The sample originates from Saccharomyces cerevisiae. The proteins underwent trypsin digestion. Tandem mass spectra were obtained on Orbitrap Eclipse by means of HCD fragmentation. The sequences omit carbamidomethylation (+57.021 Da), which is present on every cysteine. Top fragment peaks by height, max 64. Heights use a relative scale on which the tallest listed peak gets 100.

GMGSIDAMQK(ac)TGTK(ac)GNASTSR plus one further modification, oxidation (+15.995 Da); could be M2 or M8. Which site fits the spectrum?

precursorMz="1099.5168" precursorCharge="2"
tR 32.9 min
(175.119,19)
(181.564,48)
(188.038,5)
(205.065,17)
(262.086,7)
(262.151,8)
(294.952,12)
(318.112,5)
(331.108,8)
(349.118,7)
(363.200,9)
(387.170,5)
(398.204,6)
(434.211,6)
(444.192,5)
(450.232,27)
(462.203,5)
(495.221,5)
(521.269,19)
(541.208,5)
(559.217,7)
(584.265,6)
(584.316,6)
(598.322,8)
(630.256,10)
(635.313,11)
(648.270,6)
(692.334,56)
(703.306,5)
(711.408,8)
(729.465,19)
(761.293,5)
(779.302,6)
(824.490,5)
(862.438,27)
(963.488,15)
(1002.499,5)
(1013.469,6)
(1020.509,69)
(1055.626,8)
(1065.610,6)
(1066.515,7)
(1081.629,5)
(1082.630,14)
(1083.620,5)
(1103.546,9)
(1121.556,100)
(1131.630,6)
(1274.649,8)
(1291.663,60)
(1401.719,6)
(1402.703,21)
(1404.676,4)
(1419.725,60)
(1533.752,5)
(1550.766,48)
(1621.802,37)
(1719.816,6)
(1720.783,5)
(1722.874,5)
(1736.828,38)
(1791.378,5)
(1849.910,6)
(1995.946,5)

The answer is M2, corresponding to GM(ox)GSIDAMQK(ac)TGTK(ac)GNASTSR. The assignment to M2 agrees with y14+ at 1550.766, y15+ at 1621.802 and y16+ at 1736.828, while the assignment to M8 does not.

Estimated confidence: probable
Peak identities: 175.119 -> y1+, 262.151 -> y2+, 363.200 -> y3+, 450.232 -> y4+, 521.269 -> y5+, 635.313 -> y6+, 692.334 -> y7+, 862.438 -> y8+, 963.488 -> y9+, 1020.509 -> y10+, 1121.556 -> y11+, 1291.663 -> y12+, 1419.725 -> y13+, 1550.766 -> y14+, 1621.802 -> y15+, 1736.828 -> y16+, 1849.910 -> y17+, 205.065 -> b2+, 262.086 -> b3+, 349.118 -> b4+, 462.203 -> b5+, 648.270 -> b7+, 779.302 -> b8+, 1002.499 -> y10-H2O+, 1103.546 -> y11-H2O+, 1401.719 -> y13-H2O+, 1402.703 -> y13-NH3+, 1719.816 -> y16-NH3+, 331.108 -> b4-H2O+, 398.204 -> b5-CH4SO+, 444.192 -> b5-H2O+, 559.217 -> b6-H2O+, 584.265 -> b7-CH4SO+, 630.256 -> b7-H2O+, 761.293 -> b8-H2O+, 1013.469 -> b10-CH4SO+, 434.211 -> a5+, 318.112 -> int(DAM)